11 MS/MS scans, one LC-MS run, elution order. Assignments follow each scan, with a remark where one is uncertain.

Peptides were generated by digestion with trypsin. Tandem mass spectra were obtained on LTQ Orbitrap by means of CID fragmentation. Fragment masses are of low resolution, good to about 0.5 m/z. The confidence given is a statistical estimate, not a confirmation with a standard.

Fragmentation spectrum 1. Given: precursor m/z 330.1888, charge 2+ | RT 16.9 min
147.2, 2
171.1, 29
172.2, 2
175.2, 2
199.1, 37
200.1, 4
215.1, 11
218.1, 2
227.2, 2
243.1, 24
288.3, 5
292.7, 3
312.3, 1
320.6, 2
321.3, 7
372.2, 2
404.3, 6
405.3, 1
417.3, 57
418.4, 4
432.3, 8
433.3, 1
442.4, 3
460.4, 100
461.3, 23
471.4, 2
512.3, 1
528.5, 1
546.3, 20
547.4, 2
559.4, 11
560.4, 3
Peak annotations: none made
Peptide call: no confident match

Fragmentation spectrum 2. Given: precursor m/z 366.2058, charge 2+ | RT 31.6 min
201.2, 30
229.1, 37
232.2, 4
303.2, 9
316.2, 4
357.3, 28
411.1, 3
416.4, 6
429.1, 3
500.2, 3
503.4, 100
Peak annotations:
a2: 201.2
b2: 229.1
y2: 232.2
y3: 303.2
b3: 316.2
precursor-H2O^2+: 357.3
b4-H2O: 411.1
y4: 416.4
b4: 429.1
b5: 500.2
y5: 503.4
Peptide call: DISLAGR, more likely than not, 80%

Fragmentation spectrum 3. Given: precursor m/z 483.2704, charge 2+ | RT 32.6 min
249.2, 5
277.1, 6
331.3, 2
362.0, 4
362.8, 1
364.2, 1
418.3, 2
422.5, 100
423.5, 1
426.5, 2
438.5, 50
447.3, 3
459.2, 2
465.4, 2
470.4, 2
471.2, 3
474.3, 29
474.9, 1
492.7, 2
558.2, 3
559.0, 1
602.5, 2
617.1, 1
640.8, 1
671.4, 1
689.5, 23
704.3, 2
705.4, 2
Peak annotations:
a2: 249.2
b2: 277.1
y3: 331.3
y4: 418.3
b4-H2O: 459.2
y5-H2O: 471.2
precursor-H2O^2+: 474.3
y7: 689.5
Peptide call: LYSIASSPK, highly likely, 90%
Precursor error: +3.4 ppm; Explained intensity: 29%

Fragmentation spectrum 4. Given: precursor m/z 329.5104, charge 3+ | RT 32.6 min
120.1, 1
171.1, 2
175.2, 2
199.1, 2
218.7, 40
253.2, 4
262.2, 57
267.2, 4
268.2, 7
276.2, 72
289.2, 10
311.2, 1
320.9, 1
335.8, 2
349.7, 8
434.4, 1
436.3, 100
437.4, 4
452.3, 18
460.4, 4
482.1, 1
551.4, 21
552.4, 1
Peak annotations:
y3^2+: 218.7
b6-H2O^2+: 267.2
y4^2+: 268.2
b6^2+ or b3-H2O: 276.2
y2: 289.2
b7^2+: 349.7
y3: 436.3
y3 M+1: 437.4
b5: 452.3
b6: 551.4
b6 M+1: 552.4
Peptide call: VHGSAVFNR, highly likely, 90%
Precursor error: +0.0 ppm; Explained intensity: 79%

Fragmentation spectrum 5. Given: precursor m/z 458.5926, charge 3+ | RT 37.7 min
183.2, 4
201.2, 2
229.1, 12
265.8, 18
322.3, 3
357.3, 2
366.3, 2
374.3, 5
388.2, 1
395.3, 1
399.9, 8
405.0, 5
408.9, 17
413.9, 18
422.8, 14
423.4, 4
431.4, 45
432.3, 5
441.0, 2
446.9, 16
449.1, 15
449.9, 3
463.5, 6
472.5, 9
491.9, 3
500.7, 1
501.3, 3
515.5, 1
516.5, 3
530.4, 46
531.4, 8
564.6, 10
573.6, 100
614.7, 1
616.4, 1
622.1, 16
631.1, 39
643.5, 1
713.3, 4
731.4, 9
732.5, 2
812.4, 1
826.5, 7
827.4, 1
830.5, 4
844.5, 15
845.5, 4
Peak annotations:
a2: 201.2
b2: 229.1
y5^2+: 265.8
y6^2+: 322.3
y3: 374.3
b8-H2O^2+: 413.9
b8^2+: 422.8
y4: 431.4
y4 M+1: 432.3
b9-H2O^2+: 463.5
b9^2+: 472.5
b10-H2O^2+: 491.9
y5: 530.4
y5 M+1: 531.4
y11-H2O^2+: 564.6
y11^2+: 573.6
y12-H2O^2+: 622.1
y12^2+: 631.1
y6: 643.5
b7-H2O: 713.3
b7: 731.4
b7 M+1: 732.5
b8-H2O: 826.5
b8: 844.5
b8 M+1: 845.5
Peptide call: IDSGKETIVGLNK, almost certain, 98%
Precursor error: -0.2 ppm; Explained intensity: 81%

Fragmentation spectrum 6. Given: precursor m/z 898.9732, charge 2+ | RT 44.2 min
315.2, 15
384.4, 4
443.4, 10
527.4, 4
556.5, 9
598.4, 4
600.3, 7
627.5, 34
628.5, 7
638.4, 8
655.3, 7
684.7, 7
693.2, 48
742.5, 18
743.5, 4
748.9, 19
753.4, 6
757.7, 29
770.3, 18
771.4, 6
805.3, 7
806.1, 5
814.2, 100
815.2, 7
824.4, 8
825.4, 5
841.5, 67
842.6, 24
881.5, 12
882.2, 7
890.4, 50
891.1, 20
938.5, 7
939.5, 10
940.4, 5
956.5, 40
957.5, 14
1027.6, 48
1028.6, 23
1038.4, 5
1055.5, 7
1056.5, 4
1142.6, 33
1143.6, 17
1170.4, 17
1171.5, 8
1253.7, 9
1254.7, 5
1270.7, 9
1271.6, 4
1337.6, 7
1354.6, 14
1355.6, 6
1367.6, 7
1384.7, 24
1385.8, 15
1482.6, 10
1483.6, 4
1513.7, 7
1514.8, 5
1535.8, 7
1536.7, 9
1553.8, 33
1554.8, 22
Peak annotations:
y3: 315.2
y4: 443.4
b5: 527.4
y5: 556.5
y6: 627.5
y6 M+1: 628.5
b6-NH3: 638.4
b6: 655.3
y13^2+: 693.2
y14^2+: 757.7
y15^2+: 814.2
precursor-H2O^2+: 890.4
y11: 1142.6
y11 M+1: 1143.6
b11: 1170.4
b11 M+1: 1171.5
y12-NH3: 1253.7
y12-NH3 M+1: 1254.7
y12: 1270.7
y12 M+1: 1271.6
b13-NH3: 1337.6
b13: 1354.6
b13 M+1: 1355.6
y13-NH3: 1367.6
y13: 1384.7
y13 M+1: 1385.8
b14: 1482.6
b14 M+1: 1483.6
y14: 1513.7
y14 M+1: 1514.8
b15-H2O: 1535.8
b15-NH3: 1536.7
b15: 1553.8
b15 M+1: 1554.8
Peptide call: AVLENQEADAEALKAPK, almost certain, 99%
Precursor error: +0.1 ppm; Explained intensity: 58%

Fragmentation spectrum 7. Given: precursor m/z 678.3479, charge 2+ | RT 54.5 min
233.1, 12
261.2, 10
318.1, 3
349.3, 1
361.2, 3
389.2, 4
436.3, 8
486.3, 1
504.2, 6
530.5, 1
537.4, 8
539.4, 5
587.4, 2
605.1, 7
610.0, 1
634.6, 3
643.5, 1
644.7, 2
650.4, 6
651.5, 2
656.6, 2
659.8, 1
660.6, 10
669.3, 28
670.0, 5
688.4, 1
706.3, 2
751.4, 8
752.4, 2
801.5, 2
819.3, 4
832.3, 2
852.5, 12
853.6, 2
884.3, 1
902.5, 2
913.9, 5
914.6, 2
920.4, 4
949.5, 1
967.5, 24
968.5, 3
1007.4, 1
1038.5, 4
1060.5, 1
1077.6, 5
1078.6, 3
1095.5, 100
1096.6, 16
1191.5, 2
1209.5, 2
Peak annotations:
a2: 233.1
b2: 261.2
b3: 318.1
a4: 361.2
b4: 389.2
y4: 436.3
b5: 504.2
y5: 537.4
y11-H2O^2+: 539.4
y6: 650.4
y6 M+1: 651.5
precursor-H2O^2+: 669.3
b7: 706.3
y7: 751.4
y7 M+1: 752.4
b8-H2O: 801.5
b8: 819.3
y8: 852.5
y8 M+1: 853.6
b9-H2O: 902.5
b9: 920.4
y9: 967.5
y9 M+1: 968.5
y10: 1038.5
b11-H2O: 1060.5
y11-H2O: 1077.6
y11: 1095.5
y11 M+1: 1096.6
b12: 1209.5
Peptide call: FIGADTTLTSAMK, almost certain, 99%
Precursor error: +0.7 ppm; Explained intensity: 84%

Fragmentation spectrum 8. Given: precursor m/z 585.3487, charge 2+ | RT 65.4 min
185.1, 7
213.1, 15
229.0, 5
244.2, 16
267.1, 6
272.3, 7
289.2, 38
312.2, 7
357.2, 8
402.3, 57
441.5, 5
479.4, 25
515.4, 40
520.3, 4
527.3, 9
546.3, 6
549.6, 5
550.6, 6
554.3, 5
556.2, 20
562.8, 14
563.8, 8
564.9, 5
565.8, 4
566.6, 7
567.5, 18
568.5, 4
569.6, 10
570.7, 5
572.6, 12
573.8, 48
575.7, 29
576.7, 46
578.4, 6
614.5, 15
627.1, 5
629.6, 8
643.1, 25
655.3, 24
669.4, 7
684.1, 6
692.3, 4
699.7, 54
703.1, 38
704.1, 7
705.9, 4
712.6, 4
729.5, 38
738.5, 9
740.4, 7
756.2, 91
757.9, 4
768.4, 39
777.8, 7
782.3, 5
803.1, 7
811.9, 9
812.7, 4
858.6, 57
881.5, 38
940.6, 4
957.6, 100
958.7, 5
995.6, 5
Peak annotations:
a2: 185.1
b2: 213.1
y2-NH3: 272.3
y2: 289.2
b3: 312.2
y3: 402.3
b4: 441.5
y8^2+: 479.4
y4: 515.4
b5: 556.2
precursor-H2O^2+: 576.7
y5: 614.5
b6: 655.3
y6: 729.5
b7: 768.4
y7: 858.6
b8: 881.5
y8-NH3: 940.6
y8: 957.6
y8 M+1: 958.7
b9: 995.6
Peptide call: VLVEDVLLNR, almost certain, 99%
Precursor error: +1.1 ppm; Explained intensity: 52%

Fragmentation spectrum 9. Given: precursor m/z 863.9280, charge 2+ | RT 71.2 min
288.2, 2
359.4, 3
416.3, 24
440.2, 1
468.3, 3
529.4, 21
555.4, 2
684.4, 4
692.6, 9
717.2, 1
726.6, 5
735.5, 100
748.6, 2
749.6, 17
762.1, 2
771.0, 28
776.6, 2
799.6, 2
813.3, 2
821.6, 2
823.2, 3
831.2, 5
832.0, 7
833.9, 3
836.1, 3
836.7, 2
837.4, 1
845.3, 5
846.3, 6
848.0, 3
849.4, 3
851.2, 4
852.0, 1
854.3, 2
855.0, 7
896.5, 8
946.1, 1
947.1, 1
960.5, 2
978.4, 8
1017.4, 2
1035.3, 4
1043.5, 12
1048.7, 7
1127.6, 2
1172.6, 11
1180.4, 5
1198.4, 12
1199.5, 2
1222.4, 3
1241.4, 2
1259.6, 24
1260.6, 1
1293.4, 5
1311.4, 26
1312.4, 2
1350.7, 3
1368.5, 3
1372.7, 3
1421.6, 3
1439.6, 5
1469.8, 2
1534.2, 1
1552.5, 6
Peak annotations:
y2: 288.2
y3: 359.4
y4: 416.3
b5: 468.3
y5: 529.4
b7: 684.4
y6: 692.6
y13^2+: 735.5
y7: 749.6
y14^2+: 771.0
b8: 831.2
precursor-H2O^2+: 855.0
y8: 896.5
b9-H2O: 960.5
b9: 978.4
b10: 1035.3
y9: 1043.5
y10: 1172.6
b11-H2O: 1180.4
b11: 1198.4
b11 M+1: 1199.5
y11: 1259.6
y11 M+1: 1260.6
b12: 1311.4
b12 M+1: 1312.4
b13-H2O: 1350.7
b13: 1368.5
y12: 1372.7
b14-H2O: 1421.6
b14: 1439.6
y13: 1469.8
b15: 1552.5
Peptide call: ADAPLSEM[+15.9949]FGYIGALR, almost certain, 99%
Precursor error: +1.1 ppm; Explained intensity: 80%

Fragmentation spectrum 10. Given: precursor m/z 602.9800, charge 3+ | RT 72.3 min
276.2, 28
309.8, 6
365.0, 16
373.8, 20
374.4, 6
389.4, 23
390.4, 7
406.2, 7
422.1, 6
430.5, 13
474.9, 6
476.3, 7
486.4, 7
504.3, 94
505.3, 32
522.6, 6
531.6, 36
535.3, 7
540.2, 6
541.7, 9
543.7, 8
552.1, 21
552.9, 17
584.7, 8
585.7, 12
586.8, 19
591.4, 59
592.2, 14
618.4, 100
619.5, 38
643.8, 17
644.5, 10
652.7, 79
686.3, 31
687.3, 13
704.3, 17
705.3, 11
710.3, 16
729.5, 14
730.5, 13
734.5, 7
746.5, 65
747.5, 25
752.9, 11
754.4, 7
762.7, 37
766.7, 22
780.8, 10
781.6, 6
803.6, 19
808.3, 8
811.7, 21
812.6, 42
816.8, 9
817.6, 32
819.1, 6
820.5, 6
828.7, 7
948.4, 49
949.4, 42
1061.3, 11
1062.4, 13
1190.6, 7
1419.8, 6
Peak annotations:
y2: 276.2
y5^2+: 309.8
y6^2+: 373.8
y3: 389.4
y3 M+1: 390.4
y7^2+: 430.5
b9^2+: 474.9
a5: 476.3
y4 or b5: 504.3
b10^2+: 531.6
y9^2+: 552.1
b6: 591.4
b6 M+1: 592.2
y5: 618.4
y5 M+1: 619.5
y11^2+ or b12^2+: 652.7
b7-H2O: 686.3
b7-H2O M+1: 687.3
b7: 704.3
b13^2+: 710.3
y6: 746.5
y6 M+1: 747.5
y13^2+: 762.7
b14^2+: 766.7
y14^2+: 811.7
b15^2+: 816.8
b9: 948.4
b10: 1061.3
Peptide call: LAVGYSLDELQNDITR, almost certain, 99%
Precursor error: +1.2 ppm; Explained intensity: 65%

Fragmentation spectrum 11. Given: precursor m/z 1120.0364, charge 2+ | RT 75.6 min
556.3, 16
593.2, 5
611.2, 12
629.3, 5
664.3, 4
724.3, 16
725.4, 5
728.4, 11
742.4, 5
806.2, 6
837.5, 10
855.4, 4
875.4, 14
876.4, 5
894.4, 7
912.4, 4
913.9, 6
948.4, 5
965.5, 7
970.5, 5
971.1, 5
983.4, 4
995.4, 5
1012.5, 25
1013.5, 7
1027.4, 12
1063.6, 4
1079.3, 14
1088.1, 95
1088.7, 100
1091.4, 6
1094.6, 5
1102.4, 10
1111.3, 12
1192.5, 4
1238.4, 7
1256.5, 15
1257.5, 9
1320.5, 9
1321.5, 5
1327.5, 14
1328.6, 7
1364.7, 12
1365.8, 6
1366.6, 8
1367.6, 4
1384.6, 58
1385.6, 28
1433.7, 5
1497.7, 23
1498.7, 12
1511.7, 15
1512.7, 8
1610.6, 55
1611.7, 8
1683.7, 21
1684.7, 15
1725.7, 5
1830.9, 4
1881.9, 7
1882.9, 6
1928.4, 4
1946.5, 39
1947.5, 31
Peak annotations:
y4: 556.3
b6-H2O: 611.2
b6: 629.3
y11^2+: 664.3
b7-H2O: 724.3
b7-H2O M+1: 725.4
y6: 728.4
b7: 742.4
b8-H2O: 837.5
b8: 855.4
y7: 875.4
y7 M+1: 876.4
b9-H2O: 894.4
b9: 912.4
y16^2+: 913.9
b10-H2O: 965.5
y17^2+: 970.5
y8-NH3: 995.4
y8: 1012.5
y8 M+1: 1013.5
y18^2+: 1027.4
b11-H2O: 1094.6
precursor-H2O^2+: 1111.3
y10-H2O: 1238.4
y10: 1256.5
y10 M+1: 1257.5
y11: 1327.5
y11 M+1: 1328.6
b13: 1364.7
b13 M+1: 1365.8
y12-H2O: 1366.6
y12: 1384.6
y12 M+1: 1385.6
y13: 1497.7
y13 M+1: 1498.7
b14: 1511.7
b14 M+1: 1512.7
y14: 1610.6
y14 M+1: 1611.7
b16: 1683.7
b16 M+1: 1684.7
y15: 1725.7
b17: 1830.9
Peptide call: SVILTDILGAEDHFGDM[+15.9949]DFK, almost certain, 99%
Precursor error: +3.0 ppm; Explained intensity: 59%